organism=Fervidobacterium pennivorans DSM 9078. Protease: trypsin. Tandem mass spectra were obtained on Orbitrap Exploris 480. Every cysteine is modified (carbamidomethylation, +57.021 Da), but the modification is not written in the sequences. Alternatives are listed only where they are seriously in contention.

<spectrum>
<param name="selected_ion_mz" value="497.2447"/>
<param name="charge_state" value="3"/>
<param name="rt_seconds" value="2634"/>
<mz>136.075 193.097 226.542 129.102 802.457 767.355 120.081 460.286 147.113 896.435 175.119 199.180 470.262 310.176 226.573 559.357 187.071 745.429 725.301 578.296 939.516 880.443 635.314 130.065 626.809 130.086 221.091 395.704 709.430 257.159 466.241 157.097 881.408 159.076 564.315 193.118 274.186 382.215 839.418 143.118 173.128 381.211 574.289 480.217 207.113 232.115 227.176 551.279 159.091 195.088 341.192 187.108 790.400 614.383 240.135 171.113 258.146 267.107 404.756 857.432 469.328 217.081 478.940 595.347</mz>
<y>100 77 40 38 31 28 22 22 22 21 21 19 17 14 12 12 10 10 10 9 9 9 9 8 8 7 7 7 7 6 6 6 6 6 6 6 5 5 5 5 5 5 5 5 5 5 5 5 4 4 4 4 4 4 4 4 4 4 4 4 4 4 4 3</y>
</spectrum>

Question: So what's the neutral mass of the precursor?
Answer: 1488.712 Da; that is (m/z − 1.00728) times 3.

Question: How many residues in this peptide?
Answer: 13 amino acid residues.

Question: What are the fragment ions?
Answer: y1 (175.119), y2 (274.186), y4 (460.286), y5 (559.357), y6 (745.429), y7 (802.457), y8 (939.516), y8²⁺ (470.262), y10²⁺ (578.296), y11²⁺ (635.314), b2 (221.091), y2-NH3 (257.159), y11-NH3²⁺ (626.809), a2 (193.097), int VS (187.108), int HG (195.088), int SE (217.081), int EH (267.107), imm(Y) (136.075), imm(W) (159.091)

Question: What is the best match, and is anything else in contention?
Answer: GYNSEHGWVSVVR - very high

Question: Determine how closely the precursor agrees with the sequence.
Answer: The mass error is +0.9 ppm, as the calculated m/z is 497.2443.

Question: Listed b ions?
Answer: b2.